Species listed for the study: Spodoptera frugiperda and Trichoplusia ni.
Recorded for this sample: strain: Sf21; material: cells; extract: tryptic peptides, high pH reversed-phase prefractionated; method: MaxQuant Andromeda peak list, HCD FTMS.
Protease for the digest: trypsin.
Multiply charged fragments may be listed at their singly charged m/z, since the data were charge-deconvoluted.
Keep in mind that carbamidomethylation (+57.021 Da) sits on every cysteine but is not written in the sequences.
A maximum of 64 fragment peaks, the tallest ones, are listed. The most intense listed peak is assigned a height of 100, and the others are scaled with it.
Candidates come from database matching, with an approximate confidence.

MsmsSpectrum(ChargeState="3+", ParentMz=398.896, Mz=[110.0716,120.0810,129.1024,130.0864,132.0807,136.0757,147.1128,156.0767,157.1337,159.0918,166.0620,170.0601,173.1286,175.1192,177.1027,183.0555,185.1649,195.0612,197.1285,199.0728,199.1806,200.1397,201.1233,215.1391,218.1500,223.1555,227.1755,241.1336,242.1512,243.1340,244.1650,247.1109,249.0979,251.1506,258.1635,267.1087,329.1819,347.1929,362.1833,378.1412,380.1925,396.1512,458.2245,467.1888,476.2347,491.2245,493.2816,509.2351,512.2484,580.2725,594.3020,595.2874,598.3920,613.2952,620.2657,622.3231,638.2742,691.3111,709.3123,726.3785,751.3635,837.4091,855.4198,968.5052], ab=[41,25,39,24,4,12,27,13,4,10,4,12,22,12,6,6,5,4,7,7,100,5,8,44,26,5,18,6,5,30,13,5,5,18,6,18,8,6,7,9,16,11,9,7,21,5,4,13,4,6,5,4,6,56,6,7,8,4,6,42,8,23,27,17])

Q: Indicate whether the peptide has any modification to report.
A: No modifications to list.

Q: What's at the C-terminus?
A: Lysine [K].

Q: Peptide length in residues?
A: 10 amino acid residues.

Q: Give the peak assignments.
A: 147.1128 is y1 +K | 218.1500 is y2 +A | 347.1929 is y3 +E | 476.2347 is y4 +E | 613.2952 is y5 +H | 726.3785 is y6 +L | 855.4198 is y7 +E | 968.5052 is y8 +L | 227.1755 is b2 +LI | 129.1024 is y1-H2O | 130.0864 is y1-NH3 | 200.1397 is y2-H2O | 201.1233 is y2-NH3 | 329.1819 is y3-H2O | 458.2245 is y4-H2O | 595.2874 is y5-H2O | 837.4091 is y7-H2O | 199.1806 is a2 | 215.1391 is internal LE-CO | 223.1555 is internal LH-CO | 243.1340 is internal LE | 249.0979 is internal HE-H2O | 251.1506 is internal LH | 267.1087 is internal HE | 362.1833 is internal ELH-H2O | 378.1412 is internal HEE-H2O | 380.1925 is internal ELH | 396.1512 is internal HEE | 467.1888 is internal HEEA | 509.2351 is internal ELHE | 110.0716 is imm(H)

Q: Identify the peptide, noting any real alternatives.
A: LILELHEEAK
Confidence: 99%

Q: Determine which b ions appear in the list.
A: b2.

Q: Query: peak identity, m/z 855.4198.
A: m/z 855.4198, ion y7, the last 7 residues (ELHEEAK), charge 1+.

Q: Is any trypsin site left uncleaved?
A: None were missed.